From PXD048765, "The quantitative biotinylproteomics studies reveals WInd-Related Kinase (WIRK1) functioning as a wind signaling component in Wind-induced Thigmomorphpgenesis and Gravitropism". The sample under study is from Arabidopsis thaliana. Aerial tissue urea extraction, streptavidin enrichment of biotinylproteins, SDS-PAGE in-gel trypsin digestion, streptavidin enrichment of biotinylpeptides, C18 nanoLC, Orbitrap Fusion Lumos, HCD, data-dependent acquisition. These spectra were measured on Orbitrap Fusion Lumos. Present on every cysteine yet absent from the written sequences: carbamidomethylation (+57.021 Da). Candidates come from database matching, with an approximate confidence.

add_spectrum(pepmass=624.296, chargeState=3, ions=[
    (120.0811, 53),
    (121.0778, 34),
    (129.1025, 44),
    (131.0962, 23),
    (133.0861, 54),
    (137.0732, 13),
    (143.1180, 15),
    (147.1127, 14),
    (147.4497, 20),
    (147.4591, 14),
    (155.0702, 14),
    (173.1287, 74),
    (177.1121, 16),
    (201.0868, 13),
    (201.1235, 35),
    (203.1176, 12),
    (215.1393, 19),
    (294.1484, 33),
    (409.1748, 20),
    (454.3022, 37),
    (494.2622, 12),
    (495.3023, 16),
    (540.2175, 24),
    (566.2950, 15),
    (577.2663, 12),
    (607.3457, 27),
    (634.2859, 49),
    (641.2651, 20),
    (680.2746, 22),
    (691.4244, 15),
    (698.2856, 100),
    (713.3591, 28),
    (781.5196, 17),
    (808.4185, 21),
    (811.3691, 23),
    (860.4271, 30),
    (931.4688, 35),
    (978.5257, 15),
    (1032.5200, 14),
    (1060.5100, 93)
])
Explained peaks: 147.11 -> y1 +K, 294.15 -> y2 +M[+15.9949], 409.17 -> y3 +D, 540.22 -> y4 +M, 641.27 -> y5 +T, 698.29 -> y6 +G, 811.37 -> y7 +L, 201.12 -> b2 +SL, 566.30 -> b5 +LDH, 713.36 -> b6 +F, 860.43 -> b7 +F, 931.47 -> b8 +A, 1060.51 -> b9 +E, 129.10 -> y1-H2O, 577.27 -> y5-CH4SO, 634.29 -> y6-CH4SO, 680.27 -> y6-H2O, 173.13 -> a2, 1032.52 -> a9, 201.09 -> internal AE, 120.08 -> F immonium
Match: SLLDHFFAELGTMDM[+15.9949]K
Certainty: very strong
Modifications: oxidation on M15
Chemical formula: C83H127N19O26S2
Theoretical neutral mass: 1869.8641 Da
Protein: Phragmoplastin DRP1A (DRP1A, P42697)
Precursor neutral mass: 1869.866 Da
Stretches of unproven order: S1-L2, L3-H5